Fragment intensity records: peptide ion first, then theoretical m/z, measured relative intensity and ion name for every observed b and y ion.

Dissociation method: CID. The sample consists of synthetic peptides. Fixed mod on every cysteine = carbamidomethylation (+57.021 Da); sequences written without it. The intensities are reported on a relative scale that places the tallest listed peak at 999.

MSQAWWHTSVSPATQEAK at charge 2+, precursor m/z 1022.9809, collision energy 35
m=347.193 i=50 <y3>
m=418.175 i=70 <b4>
m=475.251 i=40 <y4>
m=509.264 i=30 <y10^2+>
m=558.240 i=30 <b9^2+>
m=559.788 i=50 <y11^2+>
m=576.299 i=170 <y5>
m=604.255 i=100 <b5>
m=628.318 i=60 <y12^2+>
m=647.336 i=40 <y6>
m=721.357 i=40 <y13^2+>
m=735.335 i=30 <b13^2+>
m=744.389 i=779 <y7>
m=785.859 i=40 <b14^2+>
m=790.334 i=150 <b6>
m=814.397 i=220 <y14^2+>
m=831.421 i=979 <y8>
m=849.888 i=140 <b15^2+>
m=913.945 i=30 <y16^2+>
m=914.410 i=110 <b16^2+>
m=927.393 i=400 <b7>
m=930.489 i=230 <y9>
m=949.928 i=100 <b17^2+>
m=957.461 i=110 <y17^2+>
m=1017.521 i=30 <y10>
m=1028.441 i=40 <b8>
m=1115.473 i=110 <b9>
m=1118.569 i=689 <y11>
m=1214.541 i=390 <b10>
m=1255.628 i=999 <y12>
m=1301.573 i=370 <b11>
m=1398.626 i=20 <b12>
m=1441.707 i=619 <y13>
m=1469.663 i=80 <b13>
m=1570.711 i=80 <b14>
m=1627.786 i=120 <y14>
m=1698.823 i=90 <y15>
m=1827.812 i=70 <b16>
m=1898.849 i=30 <b17>

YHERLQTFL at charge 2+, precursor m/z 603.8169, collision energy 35
m=279.170 i=80 <y2>
m=301.130 i=270 <b2>
m=380.218 i=30 <y3>
m=414.212 i=80 <b6^2+>
m=430.172 i=60 <b3>
m=464.735 i=340 <b7^2+>
m=508.277 i=20 <y4>
m=522.285 i=260 <y8^2+>
m=538.270 i=999 <b8^2+>
m=586.273 i=310 <b4>
m=699.357 i=80 <b5>
m=777.462 i=100 <y6>
m=827.416 i=250 <b6>
m=906.504 i=360 <y7>
m=928.464 i=110 <b7>
m=1075.532 i=20 <b8>

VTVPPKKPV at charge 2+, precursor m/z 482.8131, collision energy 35
m=201.123 i=80 <b2>
m=215.139 i=120 <y2>
m=284.694 i=20 <y5^2+>
m=300.192 i=10 <b3>
m=333.221 i=490 <y6^2+>
m=343.234 i=40 <y3>
m=375.747 i=20 <b7^2+>
m=382.755 i=450 <y7^2+>
m=424.274 i=80 <b8^2+>
m=433.279 i=430 <y8^2+>
m=471.329 i=30 <y4>
m=568.382 i=70 <y5>
m=665.434 i=999 <y6>
m=750.487 i=150 <b7>
m=764.503 i=100 <y7>
m=847.540 i=20 <b8>
m=865.551 i=20 <y8>

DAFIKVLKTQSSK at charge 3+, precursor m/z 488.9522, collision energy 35
m=187.071 i=110 <b2>
m=234.145 i=20 <y2>
m=275.645 i=40 <y5^2+>
m=288.163 i=20 <b5^2+>
m=321.177 i=40 <y3>
m=334.140 i=120 <b3>
m=339.693 i=40 <y6^2+>
m=396.235 i=30 <y7^2+>
m=445.769 i=120 <y8^2+>
m=447.224 i=50 <b4>
m=449.235 i=50 <y4>
m=458.287 i=20 <b8^2+>
m=508.811 i=20 <b9^2+>
m=509.816 i=240 <y9^2+>
m=550.283 i=240 <y5>
m=566.358 i=420 <y10^2+>
m=616.356 i=10 <b11^2+>
m=639.893 i=999 <y11^2+>
m=659.872 i=20 <b12^2+>
m=674.387 i=50 <b6>
m=675.411 i=40 <y12^2+>
m=678.378 i=80 <y6>
m=787.471 i=60 <b7>
m=791.462 i=60 <y7>
m=890.531 i=70 <y8>
m=915.566 i=20 <b8>
m=1018.626 i=10 <y9>

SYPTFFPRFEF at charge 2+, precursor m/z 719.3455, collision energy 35
m=594.298 i=999 <y9^2+>
m=596.271 i=20 <b5>
m=636.806 i=40 <b10^2+>
m=695.351 i=90 <y5>
m=743.340 i=20 <b6>
m=842.420 i=90 <y6>
m=989.488 i=40 <y7>
m=1090.536 i=10 <y8>
m=1187.588 i=40 <y9>

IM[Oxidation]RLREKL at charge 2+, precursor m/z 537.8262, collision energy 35
m=260.197 i=40 <y2>
m=261.127 i=10 <b2>
m=343.710 i=20 <b5^2+>
m=389.239 i=40 <y3>
m=407.767 i=90 <y6^2+>
m=408.231 i=210 <b6^2+>
m=417.228 i=90 <b3>
m=472.279 i=999 <b7^2+>
m=481.284 i=460 <y7^2+>
m=530.312 i=40 <b4>
m=658.425 i=50 <y5>
m=686.413 i=20 <b5>
m=814.526 i=40 <y6>
m=815.456 i=20 <b6>

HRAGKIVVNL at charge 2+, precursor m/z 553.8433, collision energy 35
m=246.145 i=160 <y2>
m=275.664 i=30 <b5^2+>
m=294.167 i=230 <b2>
m=332.206 i=50 <b6^2+>
m=343.234 i=100 <y6^2+>
m=345.213 i=130 <y3>
m=365.204 i=50 <b3>
m=371.745 i=20 <y7^2+>
m=381.740 i=220 <b7^2+>
m=407.263 i=40 <y8^2+>
m=422.226 i=170 <b4>
m=431.275 i=999 <b8^2+>
m=444.282 i=140 <y4>
m=485.314 i=60 <y9^2+>
m=488.296 i=859 <b9^2+>
m=663.405 i=180 <b6>
m=685.461 i=20 <y6>
m=742.482 i=30 <y7>
m=762.473 i=490 <b7>
m=813.519 i=150 <y8>
m=861.542 i=509 <b8>
m=969.620 i=20 <y9>
m=975.585 i=40 <b9>